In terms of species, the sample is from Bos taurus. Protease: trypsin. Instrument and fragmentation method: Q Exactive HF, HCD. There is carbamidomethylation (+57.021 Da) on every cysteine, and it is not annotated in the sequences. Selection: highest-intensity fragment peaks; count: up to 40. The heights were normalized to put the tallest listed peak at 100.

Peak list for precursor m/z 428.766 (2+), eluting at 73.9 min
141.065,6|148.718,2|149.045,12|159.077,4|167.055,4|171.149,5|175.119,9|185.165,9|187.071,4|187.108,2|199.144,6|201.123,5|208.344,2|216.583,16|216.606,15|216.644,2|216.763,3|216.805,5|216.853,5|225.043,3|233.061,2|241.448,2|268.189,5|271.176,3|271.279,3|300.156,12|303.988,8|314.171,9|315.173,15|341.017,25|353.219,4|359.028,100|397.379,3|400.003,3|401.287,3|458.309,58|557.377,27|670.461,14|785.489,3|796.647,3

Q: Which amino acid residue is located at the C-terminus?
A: R = arginine.

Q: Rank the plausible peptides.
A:
1) ADLVGLLR | very high, 99%

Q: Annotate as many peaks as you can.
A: {"a2": 159.077, "y1": 175.119, "b2": 187.071, "y2-NH3": 271.176, "b3": 300.156, "y3": 401.287, "y4": 458.309, "y5": 557.377, "y6": 670.461, "y7": 785.489}